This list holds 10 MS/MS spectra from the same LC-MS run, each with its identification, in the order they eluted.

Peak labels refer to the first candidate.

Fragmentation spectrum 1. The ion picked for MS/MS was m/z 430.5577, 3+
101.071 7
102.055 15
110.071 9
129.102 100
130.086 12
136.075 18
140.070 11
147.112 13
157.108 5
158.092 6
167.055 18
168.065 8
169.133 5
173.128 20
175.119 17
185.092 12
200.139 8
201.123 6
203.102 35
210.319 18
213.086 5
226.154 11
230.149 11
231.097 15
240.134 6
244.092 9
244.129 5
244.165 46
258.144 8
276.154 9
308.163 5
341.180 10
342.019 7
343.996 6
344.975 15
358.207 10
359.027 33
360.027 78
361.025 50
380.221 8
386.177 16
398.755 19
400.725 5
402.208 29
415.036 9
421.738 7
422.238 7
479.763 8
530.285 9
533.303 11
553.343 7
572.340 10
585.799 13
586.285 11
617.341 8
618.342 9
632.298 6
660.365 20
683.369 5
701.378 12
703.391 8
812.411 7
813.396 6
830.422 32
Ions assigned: 147.11 y1, 244.17 y2, 358.21 y3, 572.34 y5, 701.38 y6, 830.42 y7, 479.76 y8++, 530.29 y9++, 231.10 b2, 129.10 y1-H2O, 130.09 y1-NH3, 226.15 y2-H2O, 341.18 y3-NH3, 683.37 y6-H2O, 812.41 y7-H2O, 813.40 y7-NH3, 585.80 y10-H2O++, 213.09 b2-H2O, 203.10 a2, 102.06 imm(E)
Hits: {"TETKEETLNPK": 0.99}
Calculated mass: 1288.6511 Da
Error: +0.2 ppm

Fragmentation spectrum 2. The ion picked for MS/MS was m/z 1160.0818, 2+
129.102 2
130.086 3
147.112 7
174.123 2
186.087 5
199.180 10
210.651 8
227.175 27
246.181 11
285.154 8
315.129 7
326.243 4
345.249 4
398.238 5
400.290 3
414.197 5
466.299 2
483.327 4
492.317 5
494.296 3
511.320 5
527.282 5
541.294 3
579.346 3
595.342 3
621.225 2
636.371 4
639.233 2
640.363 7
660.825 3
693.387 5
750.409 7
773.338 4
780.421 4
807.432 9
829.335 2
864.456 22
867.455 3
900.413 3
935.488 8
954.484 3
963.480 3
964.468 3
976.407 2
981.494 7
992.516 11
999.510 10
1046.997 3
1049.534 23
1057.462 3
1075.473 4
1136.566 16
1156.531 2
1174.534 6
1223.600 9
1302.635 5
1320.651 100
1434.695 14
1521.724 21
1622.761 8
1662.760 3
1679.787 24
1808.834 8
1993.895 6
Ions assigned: 147.11 y1, 246.18 y2, 345.25 y3, 492.32 y4, 579.35 y5, 636.37 y6, 693.39 y7, 750.41 y8, 807.43 y9, 864.46 y10, 935.49 y11, 992.52 y12, 1049.53 y13, 1136.57 y14, 1622.76 y19, 1679.79 y20, 1808.83 y21, 1993.90 y23, 1047.00 y24++, 227.18 b2, 326.24 b3, 511.32 b5, 640.36 b6, 129.10 y1-H2O, 130.09 y1-NH3, 1662.76 y20-NH3, 494.30 b5-NH3, 199.18 a2, 483.33 a5, 186.09 internal GQ, 285.15 internal VGQ, 315.13 internal GQE, 398.24 internal LVGQ, 414.20 internal VGQE
Hits: {"ILVGQEGSSNPTSGGAGGGGGSFVVK": 0.99}
Calculated mass: 2318.1503 Da
Error: -0.5 ppm

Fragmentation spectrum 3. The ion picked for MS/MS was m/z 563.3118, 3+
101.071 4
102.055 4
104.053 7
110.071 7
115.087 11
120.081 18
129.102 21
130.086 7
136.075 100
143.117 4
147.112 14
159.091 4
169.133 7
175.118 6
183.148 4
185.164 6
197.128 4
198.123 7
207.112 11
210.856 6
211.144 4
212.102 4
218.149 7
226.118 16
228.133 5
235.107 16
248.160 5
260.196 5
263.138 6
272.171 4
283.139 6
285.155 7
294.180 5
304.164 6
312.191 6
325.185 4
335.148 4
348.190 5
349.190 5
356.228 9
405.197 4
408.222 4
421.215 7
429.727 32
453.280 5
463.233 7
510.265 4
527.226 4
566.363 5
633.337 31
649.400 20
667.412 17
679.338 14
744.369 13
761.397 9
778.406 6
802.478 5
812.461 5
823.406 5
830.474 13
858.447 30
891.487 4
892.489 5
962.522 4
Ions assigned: 147.11 y1, 218.15 y2, 349.19 y3, 463.23 y4, 633.34 y6, 761.40 y7, 858.45 y8, 429.73 y8++, 356.23 b3, 453.28 b4, 566.36 b5, 667.41 b6, 830.47 b7, 129.10 y1-H2O, 130.09 y1-NH3, 744.37 y7-NH3, 421.22 y8-NH3++, 649.40 b6-H2O, 812.46 b7-H2O, 802.48 a7, 183.15 internal PL-CO, 198.12 internal PQ-CO, 211.14 internal PL, 212.10 internal NP, 226.12 internal PQ, 228.13 internal LN, 283.14 internal PQG, 285.16 internal GLN, 294.18 internal PLT-H2O, 312.19 internal PLT, 325.19 internal LNP, 510.27 internal PQGLN, 101.07 imm(Q), 104.05 imm(M), 136.08 imm(Y)
Hits: {"KLNPLTYPQGLNMAK": 0.99}
Calculated mass: 1686.9127 Da
Error: +0.5 ppm

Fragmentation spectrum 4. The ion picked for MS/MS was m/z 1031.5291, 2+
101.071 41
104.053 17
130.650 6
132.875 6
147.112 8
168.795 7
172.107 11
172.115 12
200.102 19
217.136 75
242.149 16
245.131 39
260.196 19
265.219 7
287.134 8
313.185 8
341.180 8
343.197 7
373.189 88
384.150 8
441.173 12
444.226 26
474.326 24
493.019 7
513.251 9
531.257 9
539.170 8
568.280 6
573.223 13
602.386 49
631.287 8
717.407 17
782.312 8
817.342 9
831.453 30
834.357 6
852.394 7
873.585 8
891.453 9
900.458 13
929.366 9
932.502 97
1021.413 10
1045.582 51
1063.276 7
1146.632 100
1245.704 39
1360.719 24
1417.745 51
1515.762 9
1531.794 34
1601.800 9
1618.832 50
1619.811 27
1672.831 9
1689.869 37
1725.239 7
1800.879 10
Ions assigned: 147.11 y1, 260.20 y2, 474.33 y4, 602.39 y6, 717.41 y7, 831.45 y8, 932.50 y9, 1045.58 y10, 1146.63 y11, 1245.70 y12, 1360.72 y13, 1417.75 y14, 1531.79 y15, 1618.83 y16, 1689.87 y17, 245.13 b2, 373.19 b3, 444.23 b4, 531.26 b5, 817.34 b8, 1601.80 y16-NH3, 1672.83 y17-NH3, 1800.88 y18-NH3, 900.46 y18-H2O++, 513.25 b5-H2O, 217.14 a2, 172.11 internal QA-CO, 200.10 internal QA, 242.15 internal IQ, 287.13 internal QAS, 313.19 internal IQA, 343.20 internal GATI, 101.07 imm(Q), 104.05 imm(M)
Hits: {"MIQASNGDVTITNDGATILK": 0.99}
Calculated mass: 2061.0412 Da
Error: +1.2 ppm

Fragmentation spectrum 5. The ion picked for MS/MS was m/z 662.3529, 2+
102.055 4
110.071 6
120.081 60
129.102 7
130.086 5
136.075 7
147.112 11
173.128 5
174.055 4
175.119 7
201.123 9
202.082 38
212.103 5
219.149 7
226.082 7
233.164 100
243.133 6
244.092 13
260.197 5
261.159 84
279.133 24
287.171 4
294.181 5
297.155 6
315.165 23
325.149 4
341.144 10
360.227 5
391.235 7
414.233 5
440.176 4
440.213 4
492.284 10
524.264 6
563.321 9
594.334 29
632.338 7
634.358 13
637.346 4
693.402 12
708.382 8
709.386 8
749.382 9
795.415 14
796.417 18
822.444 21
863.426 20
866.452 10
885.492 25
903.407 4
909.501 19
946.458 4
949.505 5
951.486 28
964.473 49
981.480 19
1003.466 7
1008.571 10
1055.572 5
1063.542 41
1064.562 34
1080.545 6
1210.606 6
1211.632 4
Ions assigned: 147.11 y1, 260.20 y2, 391.24 y3, 492.28 y4, 563.32 y5, 634.36 y6, 749.38 y7, 863.43 y8, 964.47 y9, 1063.54 y10, 1210.61 y11, 261.16 b2, 360.23 b3, 129.10 y1-H2O, 130.09 y1-NH3, 946.46 y9-H2O, 233.16 a2, 173.13 internal VT-CO, 201.12 internal VT, 297.16 internal VTN-H2O, 315.17 internal VTN, 120.08 imm(F)
Hits: {"LFVTNDAATMLK": 0.99}
Calculated mass: 1322.6904 Da
Error: +0.6 ppm
Likely also present: LFIEEVPRPQP/2 at m/z 662.87, with 594.33 y5, 693.40 y6, 822.44 y7, 951.49 y8, 1211.63 y10

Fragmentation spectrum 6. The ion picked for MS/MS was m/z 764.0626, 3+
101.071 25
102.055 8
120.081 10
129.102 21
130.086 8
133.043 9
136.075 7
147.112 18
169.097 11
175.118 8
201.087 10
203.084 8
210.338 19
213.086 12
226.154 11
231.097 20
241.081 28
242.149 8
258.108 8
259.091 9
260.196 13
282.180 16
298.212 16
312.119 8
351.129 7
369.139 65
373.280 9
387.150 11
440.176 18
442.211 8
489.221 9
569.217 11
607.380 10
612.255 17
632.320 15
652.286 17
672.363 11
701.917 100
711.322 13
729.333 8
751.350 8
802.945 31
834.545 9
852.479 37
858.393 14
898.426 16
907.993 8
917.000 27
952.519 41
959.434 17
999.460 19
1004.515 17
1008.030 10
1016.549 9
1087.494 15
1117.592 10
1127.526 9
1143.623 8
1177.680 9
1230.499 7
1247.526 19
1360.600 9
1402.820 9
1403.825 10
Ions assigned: 147.11 y1, 260.20 y2, 373.28 y3, 802.95 y16++, 852.48 y17++, 917.00 y18++, 129.10 y1-H2O, 130.09 y1-NH3, 907.99 y18-H2O++, 440.18 b4-H2O, 569.22 b5-H2O, 101.07 imm(Q), 102.06 imm(E)
Hits: {"VQDDEVGDGTTSVTVLATELLK": 0.90}
Calculated mass: 2289.1588 Da
Error: +3.1 ppm

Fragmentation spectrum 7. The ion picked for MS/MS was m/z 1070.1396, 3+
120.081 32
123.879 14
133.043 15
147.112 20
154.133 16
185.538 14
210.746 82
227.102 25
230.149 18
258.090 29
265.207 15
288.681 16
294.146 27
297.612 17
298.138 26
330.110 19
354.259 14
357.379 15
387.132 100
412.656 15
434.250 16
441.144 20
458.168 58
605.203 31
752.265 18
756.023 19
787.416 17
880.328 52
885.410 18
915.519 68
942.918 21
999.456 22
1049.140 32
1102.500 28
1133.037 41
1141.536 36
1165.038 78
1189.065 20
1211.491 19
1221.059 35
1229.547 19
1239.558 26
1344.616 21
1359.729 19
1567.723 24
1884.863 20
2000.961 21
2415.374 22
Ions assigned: 147.11 y1, 294.15 y2, 1102.50 y9, 1239.56 y10, 1567.72 y14, 942.92 y17++, 999.46 y18++, 1165.04 y21++, 258.09 b2, 387.13 b3, 458.17 b4, 605.20 b5, 752.27 b6, 880.33 b7, 1211.49 b10, 230.15 y2-CH4SO, 1133.04 y21-CH4SO++, 133.04 a1, 227.10 internal PE, 298.14 internal PEA, 120.08 imm(F)
Hits: {"C(cam)PEAM(ox)FQPSFLGMESAGIHETTYNSIM(ox)K": 0.90}
Calculated mass: 3207.4021 Da
Error: -1.6 ppm

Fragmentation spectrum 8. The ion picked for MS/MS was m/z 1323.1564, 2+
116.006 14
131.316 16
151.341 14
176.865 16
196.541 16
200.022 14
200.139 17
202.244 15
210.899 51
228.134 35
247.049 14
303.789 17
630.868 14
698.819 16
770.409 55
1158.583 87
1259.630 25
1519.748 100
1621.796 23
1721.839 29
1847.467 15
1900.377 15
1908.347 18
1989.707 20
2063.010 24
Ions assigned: 770.41 y7, 1158.58 y10, 1259.63 y11, 1519.75 y13, 1721.84 y15, 228.13 b2, 200.14 a2
Hits: {"NILENPGWTTPYTPYQPELAQGR": 0.90}
Calculated mass: 2644.2922 Da
Error: +2.3 ppm

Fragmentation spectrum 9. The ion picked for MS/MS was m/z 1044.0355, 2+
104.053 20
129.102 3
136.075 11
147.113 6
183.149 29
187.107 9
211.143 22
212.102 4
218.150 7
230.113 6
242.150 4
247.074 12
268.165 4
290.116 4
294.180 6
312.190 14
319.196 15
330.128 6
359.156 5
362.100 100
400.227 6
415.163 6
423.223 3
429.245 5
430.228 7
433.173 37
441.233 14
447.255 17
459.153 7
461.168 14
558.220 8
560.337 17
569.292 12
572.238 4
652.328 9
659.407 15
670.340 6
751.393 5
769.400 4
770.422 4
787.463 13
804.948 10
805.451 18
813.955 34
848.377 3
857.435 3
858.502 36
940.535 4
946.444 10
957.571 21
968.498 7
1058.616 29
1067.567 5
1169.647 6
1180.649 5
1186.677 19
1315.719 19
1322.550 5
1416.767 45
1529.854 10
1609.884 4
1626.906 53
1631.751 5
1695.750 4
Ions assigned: 147.11 y1, 218.15 y2, 319.20 y3, 447.26 y4, 560.34 y5, 659.41 y6, 787.46 y7, 858.50 y8, 957.57 y9, 1058.62 y10, 1186.68 y11, 1315.72 y12, 1416.77 y13, 1529.85 y14, 1626.91 y15, 813.96 y15++, 247.07 b2, 362.10 b3, 461.17 b4, 558.22 b5, 129.10 y1-H2O, 429.25 y4-H2O, 430.23 y4-NH3, 940.54 y9-NH3, 1169.65 y11-NH3, 1609.88 y15-NH3, 804.95 y15-H2O++, 433.17 a4, 183.15 internal PI-CO, 211.14 internal PI, 212.10 internal QT-H2O, 230.11 internal QT, 242.15 internal IQ, 294.18 internal PIT-H2O, 312.19 internal PIT, 330.13 internal DDV, 359.16 internal TEQ, 441.23 internal PITE, 569.29 internal PITEQ, 670.34 internal PITEQT, 104.05 imm(M), 805.45 y15-H2O++ M+1
Hits: {"MDDVPITEQTVAQVIQTAK": 0.99}
Calculated mass: 2086.0616 Da
Error: -2.5 ppm

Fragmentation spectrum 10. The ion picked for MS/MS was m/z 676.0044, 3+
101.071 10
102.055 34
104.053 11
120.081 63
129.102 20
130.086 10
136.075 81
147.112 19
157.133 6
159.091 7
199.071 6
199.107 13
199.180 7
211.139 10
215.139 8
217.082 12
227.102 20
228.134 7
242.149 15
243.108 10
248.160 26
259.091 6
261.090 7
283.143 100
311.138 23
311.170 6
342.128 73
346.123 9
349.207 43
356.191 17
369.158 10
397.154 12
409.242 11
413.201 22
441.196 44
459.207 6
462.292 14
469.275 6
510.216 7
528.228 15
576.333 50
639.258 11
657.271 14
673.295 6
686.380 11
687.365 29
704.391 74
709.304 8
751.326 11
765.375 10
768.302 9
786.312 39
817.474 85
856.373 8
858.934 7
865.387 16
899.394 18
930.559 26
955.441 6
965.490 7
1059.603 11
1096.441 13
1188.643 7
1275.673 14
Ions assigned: 147.11 y1, 248.16 y2, 349.21 y3, 462.29 y4, 576.33 y5, 704.39 y6, 817.47 y7, 409.24 y7++, 930.56 y8, 1059.60 y9, 1188.64 y10, 1275.67 y11, 311.14 b2, 751.33 b6, 1096.44 b9, 129.10 y1-H2O, 130.09 y1-NH3, 686.38 y6-H2O, 687.37 y6-NH3, 283.14 a2, 199.07 internal SE-H2O, 199.11 internal PE-CO, 215.14 internal IT, 217.08 internal SE, 227.10 internal PE, 228.13 internal NI, 242.15 internal IQ, 243.11 internal QN, 259.09 internal EE, 342.13 internal PED, 346.12 internal SEE, 356.19 internal IQN, 441.20 internal PEDV, 459.21 internal SEEL, 469.28 internal LIQN, 528.23 internal PEDVS, 657.27 internal PEDVSE, 101.07 imm(Q), 102.06 imm(E), 120.08 imm(F), 136.08 imm(Y)
Hits: {"FYPEDVSEELIQNITTK": 0.99}
Calculated mass: 2024.9943 Da
Error: -1.4 ppm

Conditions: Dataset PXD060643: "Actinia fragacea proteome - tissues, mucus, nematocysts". This one is from Actinia fragacea. Experimental condition: material: nematocysts; extract: SDT buffer protein extract, trypsin digest. Digestion: trypsin. The experiment used Q Exactive HF as its mass spectrometer.